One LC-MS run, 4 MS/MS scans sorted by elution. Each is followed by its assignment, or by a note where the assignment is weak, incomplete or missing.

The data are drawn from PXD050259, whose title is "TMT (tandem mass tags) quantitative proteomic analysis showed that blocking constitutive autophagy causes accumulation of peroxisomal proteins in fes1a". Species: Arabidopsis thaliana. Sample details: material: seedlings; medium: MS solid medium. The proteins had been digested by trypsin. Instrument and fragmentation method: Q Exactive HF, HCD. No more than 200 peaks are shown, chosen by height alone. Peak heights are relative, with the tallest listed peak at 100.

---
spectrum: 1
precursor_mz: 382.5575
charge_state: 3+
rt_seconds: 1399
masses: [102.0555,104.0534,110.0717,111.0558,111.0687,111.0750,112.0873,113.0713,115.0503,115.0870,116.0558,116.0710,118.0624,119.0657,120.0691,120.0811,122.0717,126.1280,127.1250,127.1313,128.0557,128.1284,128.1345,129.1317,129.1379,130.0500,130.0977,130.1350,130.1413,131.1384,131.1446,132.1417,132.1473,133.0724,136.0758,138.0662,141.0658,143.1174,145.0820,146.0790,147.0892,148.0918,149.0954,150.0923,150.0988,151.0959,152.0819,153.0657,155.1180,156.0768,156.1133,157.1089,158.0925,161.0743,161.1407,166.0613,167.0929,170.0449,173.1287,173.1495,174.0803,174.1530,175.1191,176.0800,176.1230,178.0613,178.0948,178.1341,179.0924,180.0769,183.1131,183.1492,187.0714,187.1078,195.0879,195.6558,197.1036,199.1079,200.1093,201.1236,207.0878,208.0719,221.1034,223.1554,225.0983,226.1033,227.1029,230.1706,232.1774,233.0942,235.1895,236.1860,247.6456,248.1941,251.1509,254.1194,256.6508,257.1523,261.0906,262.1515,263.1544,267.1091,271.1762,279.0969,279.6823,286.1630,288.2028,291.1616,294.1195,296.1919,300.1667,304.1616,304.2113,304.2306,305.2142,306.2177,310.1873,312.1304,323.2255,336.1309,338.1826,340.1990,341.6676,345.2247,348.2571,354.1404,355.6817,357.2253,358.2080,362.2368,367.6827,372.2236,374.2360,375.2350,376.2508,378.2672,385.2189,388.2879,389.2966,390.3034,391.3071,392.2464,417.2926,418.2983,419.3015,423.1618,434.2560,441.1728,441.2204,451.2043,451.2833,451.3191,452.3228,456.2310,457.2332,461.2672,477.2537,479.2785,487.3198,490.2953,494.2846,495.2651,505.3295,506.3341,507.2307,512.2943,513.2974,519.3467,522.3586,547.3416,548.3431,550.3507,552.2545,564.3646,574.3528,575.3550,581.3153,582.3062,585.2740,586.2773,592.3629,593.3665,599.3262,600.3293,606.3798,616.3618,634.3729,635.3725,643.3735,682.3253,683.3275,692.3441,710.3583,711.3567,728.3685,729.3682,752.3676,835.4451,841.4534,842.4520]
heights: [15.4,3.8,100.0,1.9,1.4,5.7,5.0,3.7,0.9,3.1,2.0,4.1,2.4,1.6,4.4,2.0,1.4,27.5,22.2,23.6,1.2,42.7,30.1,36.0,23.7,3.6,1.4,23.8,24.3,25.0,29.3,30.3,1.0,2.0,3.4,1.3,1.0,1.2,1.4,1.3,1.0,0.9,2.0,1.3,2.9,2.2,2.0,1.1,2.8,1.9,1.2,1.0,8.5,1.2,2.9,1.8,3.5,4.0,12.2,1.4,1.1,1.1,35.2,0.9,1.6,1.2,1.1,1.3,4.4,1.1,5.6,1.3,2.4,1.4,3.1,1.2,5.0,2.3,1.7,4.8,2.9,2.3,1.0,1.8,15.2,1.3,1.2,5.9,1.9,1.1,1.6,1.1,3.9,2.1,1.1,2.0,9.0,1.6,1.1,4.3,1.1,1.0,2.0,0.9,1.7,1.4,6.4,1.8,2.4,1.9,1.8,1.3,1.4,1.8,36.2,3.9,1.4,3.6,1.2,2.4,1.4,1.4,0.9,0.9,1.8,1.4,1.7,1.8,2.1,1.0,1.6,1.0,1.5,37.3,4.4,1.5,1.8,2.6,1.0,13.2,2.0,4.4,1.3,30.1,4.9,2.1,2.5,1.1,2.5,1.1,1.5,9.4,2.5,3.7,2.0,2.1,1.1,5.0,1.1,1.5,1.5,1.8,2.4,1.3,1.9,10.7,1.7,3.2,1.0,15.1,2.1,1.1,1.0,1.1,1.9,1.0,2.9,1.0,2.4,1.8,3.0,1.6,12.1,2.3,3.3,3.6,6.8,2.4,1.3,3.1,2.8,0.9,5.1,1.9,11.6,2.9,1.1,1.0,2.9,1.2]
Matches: {"(+304.21)-LESHSLR": "probable"}
Backbone bonds with an ion: 6 of 6
Fragment matches: 175.12 y1 +R | 288.20 y2 +L | 375.24 y3 +S | 512.29 y4 +H | 256.65 y4++ | 599.33 y5 +S | 300.17 y5++ | 728.37 y6 +E | 418.30 b1 +(+304.21)-L | 547.34 b2 +E | 634.37 b3 +S | 157.11 y1-H2O | 158.09 y1-NH3 | 271.18 y2-NH3 | 357.23 y3-H2O | 358.21 y3-NH3 | 494.28 y4-H2O | 495.27 y4-NH3 | 247.65 y4-H2O++ | 581.32 y5-H2O | 291.16 y5-H2O++ | 710.36 y6-H2O | 355.68 y6-H2O++ | 616.36 b3-H2O | 390.30 a1 | 519.35 a2 | 606.38 a3 | 173.13 int. SL-CO | 183.11 int. SL-H2O | 197.10 int. SH-CO | 201.12 int. SL | 207.09 int. SH-H2O | 225.10 int. SH | 294.12 int. SHS-H2O | 312.13 int. SHS | 336.13 int. ESH-H2O | 338.18 int. HSL | 354.14 int. ESH | 441.17 int. ESHS | 102.06 Imm-E | 110.07 Imm-H | 112.09 Imm-R-NH3 | 305.21 intact tag | 126.13 reporter ion | 127.13 reporter ion | 127.13 reporter ion | 128.13 reporter ion | 128.13 reporter ion | 129.13 reporter ion | 129.14 reporter ion | 130.14 reporter ion | 130.14 reporter ion | 131.14 reporter ion | 131.14 reporter ion | 132.14 reporter ion | 132.15 reporter ion | 111.08 Imm-H 13C | 176.12 y1 13C | 226.10 int. SH 13C | 257.15 y4++ 13C | 306.22 intact tag 13C | 391.31 a1 13C | 419.30 b1 13C | 513.30 y4 13C | 548.34 b2 13C | 600.33 y5 13C | 635.37 b3 13C | 711.36 y6-H2O 13C | 729.37 y6 13C

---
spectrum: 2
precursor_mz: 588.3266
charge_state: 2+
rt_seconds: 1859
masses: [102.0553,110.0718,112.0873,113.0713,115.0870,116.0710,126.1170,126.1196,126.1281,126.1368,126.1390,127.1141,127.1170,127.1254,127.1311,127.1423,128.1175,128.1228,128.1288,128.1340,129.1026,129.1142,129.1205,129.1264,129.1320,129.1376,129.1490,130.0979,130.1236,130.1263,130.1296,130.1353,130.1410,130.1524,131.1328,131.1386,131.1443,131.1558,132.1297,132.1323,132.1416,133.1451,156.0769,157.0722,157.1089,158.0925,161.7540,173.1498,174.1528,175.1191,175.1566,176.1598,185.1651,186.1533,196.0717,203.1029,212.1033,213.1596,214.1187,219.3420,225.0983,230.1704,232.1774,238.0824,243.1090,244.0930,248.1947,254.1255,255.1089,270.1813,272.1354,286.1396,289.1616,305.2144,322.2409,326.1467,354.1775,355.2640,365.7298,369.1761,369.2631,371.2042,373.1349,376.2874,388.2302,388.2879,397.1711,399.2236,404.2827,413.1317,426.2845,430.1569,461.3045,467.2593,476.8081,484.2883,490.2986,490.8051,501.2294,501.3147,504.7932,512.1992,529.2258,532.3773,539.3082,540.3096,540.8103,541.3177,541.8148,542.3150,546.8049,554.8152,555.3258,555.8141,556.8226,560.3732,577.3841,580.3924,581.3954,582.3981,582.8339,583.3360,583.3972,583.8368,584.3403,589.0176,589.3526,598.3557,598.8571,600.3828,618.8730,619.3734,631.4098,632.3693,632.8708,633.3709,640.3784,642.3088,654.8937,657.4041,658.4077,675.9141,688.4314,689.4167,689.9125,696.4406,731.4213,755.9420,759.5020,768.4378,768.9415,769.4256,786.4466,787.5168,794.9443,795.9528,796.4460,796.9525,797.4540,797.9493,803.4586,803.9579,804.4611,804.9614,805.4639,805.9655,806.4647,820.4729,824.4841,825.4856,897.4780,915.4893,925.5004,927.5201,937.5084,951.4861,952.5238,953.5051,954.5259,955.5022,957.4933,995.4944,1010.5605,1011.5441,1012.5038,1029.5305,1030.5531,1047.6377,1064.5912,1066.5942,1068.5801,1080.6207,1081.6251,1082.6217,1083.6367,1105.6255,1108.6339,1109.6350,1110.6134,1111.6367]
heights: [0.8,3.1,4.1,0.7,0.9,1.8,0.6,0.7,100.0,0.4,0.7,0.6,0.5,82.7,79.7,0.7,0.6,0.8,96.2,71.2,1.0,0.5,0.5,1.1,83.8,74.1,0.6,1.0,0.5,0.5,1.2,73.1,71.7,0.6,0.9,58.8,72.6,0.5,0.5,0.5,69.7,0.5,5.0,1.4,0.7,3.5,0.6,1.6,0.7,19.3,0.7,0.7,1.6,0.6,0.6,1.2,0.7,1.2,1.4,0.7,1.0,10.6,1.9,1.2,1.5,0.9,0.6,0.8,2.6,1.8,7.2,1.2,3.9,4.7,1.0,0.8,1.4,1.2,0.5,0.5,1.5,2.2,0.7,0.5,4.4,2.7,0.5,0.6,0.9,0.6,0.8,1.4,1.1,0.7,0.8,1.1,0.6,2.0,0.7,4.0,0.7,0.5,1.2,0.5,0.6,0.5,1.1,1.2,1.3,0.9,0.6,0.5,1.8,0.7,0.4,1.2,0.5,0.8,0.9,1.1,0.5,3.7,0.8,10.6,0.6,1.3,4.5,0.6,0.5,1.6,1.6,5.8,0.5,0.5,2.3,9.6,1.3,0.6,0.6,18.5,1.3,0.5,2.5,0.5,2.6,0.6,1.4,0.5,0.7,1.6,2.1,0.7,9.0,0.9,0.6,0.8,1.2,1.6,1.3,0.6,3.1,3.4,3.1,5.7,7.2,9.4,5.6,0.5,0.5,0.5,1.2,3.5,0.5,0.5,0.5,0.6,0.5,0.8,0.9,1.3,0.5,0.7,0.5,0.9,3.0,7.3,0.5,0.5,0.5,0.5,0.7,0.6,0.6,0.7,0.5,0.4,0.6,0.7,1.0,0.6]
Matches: unassigned

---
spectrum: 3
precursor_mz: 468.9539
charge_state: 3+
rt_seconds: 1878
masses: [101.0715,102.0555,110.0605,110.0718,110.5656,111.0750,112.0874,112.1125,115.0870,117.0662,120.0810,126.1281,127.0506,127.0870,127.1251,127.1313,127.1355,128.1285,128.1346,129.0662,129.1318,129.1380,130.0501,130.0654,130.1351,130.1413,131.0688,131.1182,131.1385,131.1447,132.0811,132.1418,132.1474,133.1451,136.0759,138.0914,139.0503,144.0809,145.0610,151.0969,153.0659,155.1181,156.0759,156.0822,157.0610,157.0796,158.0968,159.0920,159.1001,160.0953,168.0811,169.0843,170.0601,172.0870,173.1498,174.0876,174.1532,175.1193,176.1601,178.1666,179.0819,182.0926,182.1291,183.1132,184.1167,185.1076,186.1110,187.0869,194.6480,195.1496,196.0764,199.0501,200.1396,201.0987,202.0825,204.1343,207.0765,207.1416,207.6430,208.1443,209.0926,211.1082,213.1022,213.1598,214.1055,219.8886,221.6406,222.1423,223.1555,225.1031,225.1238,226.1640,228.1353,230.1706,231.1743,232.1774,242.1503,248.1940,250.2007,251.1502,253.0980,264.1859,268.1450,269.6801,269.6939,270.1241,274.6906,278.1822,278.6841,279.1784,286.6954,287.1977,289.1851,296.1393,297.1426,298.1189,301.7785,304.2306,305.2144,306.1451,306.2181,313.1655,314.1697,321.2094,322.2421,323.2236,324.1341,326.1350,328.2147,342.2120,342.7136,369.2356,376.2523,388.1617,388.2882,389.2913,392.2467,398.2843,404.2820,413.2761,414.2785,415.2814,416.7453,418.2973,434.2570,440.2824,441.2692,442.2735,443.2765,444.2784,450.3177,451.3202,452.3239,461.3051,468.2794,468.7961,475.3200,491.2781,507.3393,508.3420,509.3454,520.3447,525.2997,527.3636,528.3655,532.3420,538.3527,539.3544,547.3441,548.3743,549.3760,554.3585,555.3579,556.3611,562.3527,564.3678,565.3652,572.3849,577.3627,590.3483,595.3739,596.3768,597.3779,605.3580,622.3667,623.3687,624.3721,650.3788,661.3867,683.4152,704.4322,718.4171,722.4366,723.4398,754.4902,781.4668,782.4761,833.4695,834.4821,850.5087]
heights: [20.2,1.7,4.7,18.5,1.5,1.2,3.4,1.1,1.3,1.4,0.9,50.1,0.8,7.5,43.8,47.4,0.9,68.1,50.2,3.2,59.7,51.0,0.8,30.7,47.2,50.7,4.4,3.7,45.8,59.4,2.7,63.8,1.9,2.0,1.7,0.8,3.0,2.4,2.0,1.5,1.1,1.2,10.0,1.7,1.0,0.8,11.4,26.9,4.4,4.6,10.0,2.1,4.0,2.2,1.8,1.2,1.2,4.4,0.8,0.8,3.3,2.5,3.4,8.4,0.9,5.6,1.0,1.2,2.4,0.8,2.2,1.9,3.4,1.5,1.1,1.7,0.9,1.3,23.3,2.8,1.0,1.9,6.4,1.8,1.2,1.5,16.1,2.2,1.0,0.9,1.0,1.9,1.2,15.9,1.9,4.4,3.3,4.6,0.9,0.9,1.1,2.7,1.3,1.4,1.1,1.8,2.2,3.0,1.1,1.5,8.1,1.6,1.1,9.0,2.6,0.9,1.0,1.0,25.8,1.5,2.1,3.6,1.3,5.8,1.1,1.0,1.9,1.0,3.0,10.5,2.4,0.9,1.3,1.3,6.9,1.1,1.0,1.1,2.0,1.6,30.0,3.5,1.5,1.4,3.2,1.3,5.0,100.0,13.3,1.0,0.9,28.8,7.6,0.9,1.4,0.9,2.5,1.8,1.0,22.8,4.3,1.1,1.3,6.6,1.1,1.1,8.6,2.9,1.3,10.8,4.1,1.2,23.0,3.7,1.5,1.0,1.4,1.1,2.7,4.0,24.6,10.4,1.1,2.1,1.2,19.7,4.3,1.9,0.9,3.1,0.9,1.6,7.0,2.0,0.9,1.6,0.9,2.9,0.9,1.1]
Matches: {"(+304.21)-HIQVDGK(+304.21)": "uncertain"}
Fragment matches: 451.32 y1 +K(+304.21) | 226.16 y1++ | 508.34 y2 +G | 623.37 y3 +D | 722.44 y4 +V | 442.27 b1 +(+304.21)-H | 221.64 b1++ | 555.36 b2 +I | 278.18 b2++ | 683.42 b3 +Q | 342.21 b3++ | 605.36 y3-H2O | 704.43 y4-H2O | 833.47 y5-NH3 | 416.75 y5-H2O++ | 414.28 a1 | 527.36 a2 | 200.14 int. QV-CO | 228.14 int. QV | 242.15 int. IQ | 101.07 Imm-Q | 110.07 Imm-H | 305.21 intact tag | 126.13 reporter ion | 127.13 reporter ion | 127.13 reporter ion | 127.14 reporter ion | 128.13 reporter ion | 128.13 reporter ion | 129.13 reporter ion | 129.14 reporter ion | 130.14 reporter ion | 130.14 reporter ion | 131.14 reporter ion | 131.14 reporter ion | 132.14 reporter ion | 132.15 reporter ion | 133.15 reporter ion | 111.08 Imm-H 13C | 222.14 b1++ 13C | 278.68 b2++ 13C | 306.22 intact tag 13C | 342.71 b3++ 13C | 415.28 a1 13C | 443.28 b1 13C | 444.28 b1 13C2 | 452.32 y1 13C | 509.35 y2 13C | 528.37 a2 13C | 556.36 b2 13C | 624.37 y3 13C | 723.44 y4 13C

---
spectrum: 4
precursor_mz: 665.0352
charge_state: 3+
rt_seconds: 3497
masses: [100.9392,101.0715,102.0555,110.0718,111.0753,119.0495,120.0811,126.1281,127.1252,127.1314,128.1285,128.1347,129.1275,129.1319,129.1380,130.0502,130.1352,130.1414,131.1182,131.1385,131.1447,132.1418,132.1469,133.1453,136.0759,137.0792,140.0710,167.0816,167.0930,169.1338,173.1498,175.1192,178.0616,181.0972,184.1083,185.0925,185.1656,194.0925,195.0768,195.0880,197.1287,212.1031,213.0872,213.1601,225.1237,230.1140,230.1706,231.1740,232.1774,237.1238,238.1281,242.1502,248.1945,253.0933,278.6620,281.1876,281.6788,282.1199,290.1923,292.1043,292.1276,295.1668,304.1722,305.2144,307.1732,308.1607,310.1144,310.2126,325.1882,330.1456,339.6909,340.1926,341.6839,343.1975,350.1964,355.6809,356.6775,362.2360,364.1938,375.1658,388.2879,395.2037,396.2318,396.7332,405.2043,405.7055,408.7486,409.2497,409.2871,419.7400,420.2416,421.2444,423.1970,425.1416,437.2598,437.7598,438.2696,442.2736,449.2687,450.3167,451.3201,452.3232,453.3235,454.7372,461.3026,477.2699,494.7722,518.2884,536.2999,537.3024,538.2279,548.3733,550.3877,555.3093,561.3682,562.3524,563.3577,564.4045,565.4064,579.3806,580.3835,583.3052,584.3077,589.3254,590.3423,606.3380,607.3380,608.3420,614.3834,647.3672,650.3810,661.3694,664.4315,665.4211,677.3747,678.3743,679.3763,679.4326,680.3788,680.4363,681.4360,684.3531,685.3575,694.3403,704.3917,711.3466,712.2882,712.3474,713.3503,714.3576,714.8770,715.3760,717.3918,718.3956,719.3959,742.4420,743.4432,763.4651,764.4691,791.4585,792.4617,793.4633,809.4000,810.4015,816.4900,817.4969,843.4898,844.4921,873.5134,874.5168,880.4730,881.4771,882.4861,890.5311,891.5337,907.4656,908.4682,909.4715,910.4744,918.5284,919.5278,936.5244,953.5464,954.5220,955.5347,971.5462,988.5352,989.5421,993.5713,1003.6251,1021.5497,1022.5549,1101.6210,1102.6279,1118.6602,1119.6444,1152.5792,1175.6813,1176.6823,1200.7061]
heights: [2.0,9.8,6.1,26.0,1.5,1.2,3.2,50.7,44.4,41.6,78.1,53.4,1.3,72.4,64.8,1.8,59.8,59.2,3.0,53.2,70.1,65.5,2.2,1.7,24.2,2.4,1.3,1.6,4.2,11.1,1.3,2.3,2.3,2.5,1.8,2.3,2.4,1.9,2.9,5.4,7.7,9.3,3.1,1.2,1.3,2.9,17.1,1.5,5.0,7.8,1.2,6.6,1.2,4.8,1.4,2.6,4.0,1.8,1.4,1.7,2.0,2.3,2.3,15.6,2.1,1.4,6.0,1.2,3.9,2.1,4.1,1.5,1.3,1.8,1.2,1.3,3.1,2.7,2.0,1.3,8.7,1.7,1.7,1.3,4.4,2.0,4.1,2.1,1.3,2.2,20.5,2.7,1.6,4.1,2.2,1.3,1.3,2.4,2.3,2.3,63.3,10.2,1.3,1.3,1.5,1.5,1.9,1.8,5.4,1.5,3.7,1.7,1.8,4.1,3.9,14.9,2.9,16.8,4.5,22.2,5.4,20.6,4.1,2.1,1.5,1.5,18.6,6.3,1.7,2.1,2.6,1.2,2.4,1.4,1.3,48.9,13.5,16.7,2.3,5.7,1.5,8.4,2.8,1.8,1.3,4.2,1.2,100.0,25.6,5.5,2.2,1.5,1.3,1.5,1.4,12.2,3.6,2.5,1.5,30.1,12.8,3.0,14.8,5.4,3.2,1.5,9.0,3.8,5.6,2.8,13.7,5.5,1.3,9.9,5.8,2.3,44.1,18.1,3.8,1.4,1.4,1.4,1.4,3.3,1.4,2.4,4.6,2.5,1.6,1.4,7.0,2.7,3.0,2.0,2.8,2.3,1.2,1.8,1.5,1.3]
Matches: {"(+304.21)-DYEPVIQTYQK(+304.21) selected as M+1": "probable"}
Backbone bonds with an ion: 10 of 10
Fragment matches: 451.32 y1 +K(+304.21) | 579.38 y2 +Q | 290.19 y2++ | 742.44 y3 +Y | 843.49 y4 +T | 971.55 y5 +Q | 420.24 b1 +(+304.21)-D | 583.31 b2 +Y | 712.35 b3 +E | 809.40 b4 +P | 908.47 b5 +V | 1021.55 b6 +I | 561.37 y2-H2O | 562.35 y2-NH3 | 281.68 y2-NH3++ | 953.55 y5-H2O | 954.52 y5-NH3 | 477.27 y5-H2O++ | 694.34 b3-H2O | 555.31 a2 | 684.35 a3 | 880.47 a5 | 169.13 int. PV-CO | 185.17 int. VI-CO | 197.13 int. PV | 212.10 int. QT-H2O | 213.16 int. VI | 230.11 int. QT | 242.15 int. IQ | 292.13 int. YQ | 310.21 int. PVI | 325.19 int. IQT-H2O | 343.20 int. IQT | 438.27 int. PVIQ | 101.07 Imm-Q | 102.06 Imm-E | 136.08 Imm-Y | 305.21 intact tag | 126.13 reporter ion | 127.13 reporter ion | 127.13 reporter ion | 128.13 reporter ion | 128.13 reporter ion | 129.13 reporter ion | 129.13 reporter ion | 129.14 reporter ion | 130.14 reporter ion | 130.14 reporter ion | 131.14 reporter ion | 131.14 reporter ion | 132.14 reporter ion | 132.15 reporter ion | 133.15 reporter ion | 137.08 Imm-Y 13C | 421.24 b1 13C | 452.32 y1 13C | 453.32 y1 13C2 | 563.36 y2-NH3 13C | 580.38 y2 13C | 584.31 b2 13C | 685.36 a3 13C | 713.35 b3 13C | 714.36 b3 13C2 | 743.44 y3 13C | 810.40 b4 13C | 844.49 y4 13C | 881.48 a5 13C | 882.49 a5 13C2 | 909.47 b5 13C | 910.47 b5 13C2 | 1022.55 b6 13C